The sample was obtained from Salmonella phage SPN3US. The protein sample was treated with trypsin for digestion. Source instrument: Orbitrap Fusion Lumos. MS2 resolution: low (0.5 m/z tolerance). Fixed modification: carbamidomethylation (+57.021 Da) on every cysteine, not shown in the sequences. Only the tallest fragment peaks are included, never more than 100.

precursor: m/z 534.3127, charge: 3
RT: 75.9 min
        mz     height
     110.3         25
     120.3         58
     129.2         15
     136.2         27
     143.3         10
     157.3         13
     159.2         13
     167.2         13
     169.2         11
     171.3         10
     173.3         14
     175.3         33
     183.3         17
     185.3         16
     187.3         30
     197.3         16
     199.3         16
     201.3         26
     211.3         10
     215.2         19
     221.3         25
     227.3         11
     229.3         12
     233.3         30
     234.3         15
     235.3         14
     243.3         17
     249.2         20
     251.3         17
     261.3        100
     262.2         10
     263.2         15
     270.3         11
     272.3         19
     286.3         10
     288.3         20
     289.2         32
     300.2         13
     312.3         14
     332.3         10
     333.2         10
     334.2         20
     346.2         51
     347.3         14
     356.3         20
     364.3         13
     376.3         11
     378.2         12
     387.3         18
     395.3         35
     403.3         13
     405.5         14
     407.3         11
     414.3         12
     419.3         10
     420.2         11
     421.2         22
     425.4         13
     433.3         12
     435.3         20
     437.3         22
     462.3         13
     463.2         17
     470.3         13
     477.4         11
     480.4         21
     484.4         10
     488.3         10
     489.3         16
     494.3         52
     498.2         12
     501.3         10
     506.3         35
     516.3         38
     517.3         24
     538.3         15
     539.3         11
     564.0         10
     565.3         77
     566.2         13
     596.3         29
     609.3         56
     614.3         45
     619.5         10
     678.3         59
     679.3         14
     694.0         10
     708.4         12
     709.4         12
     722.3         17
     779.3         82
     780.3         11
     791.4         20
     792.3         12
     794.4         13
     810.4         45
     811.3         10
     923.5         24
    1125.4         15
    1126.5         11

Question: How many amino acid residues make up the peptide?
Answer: It contains 14 residues.

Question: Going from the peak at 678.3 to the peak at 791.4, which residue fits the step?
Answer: Gap of 113.1 observed, consistent with residue mass 113.1 for leucine or isoleucine (L/I).

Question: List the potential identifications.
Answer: LHYSLPVILAVGYR
Conf.: 99%
Not ruled out: n/a

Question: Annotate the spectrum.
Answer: y5 = 565.3, y6 = 678.3, y4 or y9++ = 494.3, b7 = 810.4, b5 = 614.3, y3 = 395.3, y1 = 175.3, b5-H2O = 596.3, b8 = 923.5, b6++ = 356.3, y7 = 791.4, b4++ or b2 = 251.3, y6 isotope = 679.3, y5 isotope = 566.2, b8++ = 462.3, b3 = 414.3, y7 isotope = 792.3, y3-NH3 = 378.2, b7 isotope = 811.3, b4 = 501.3

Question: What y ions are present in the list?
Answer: y1, y3, y5, y6 and y7.

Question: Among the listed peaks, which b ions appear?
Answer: b3, b4, b5, b6, b7 and b8.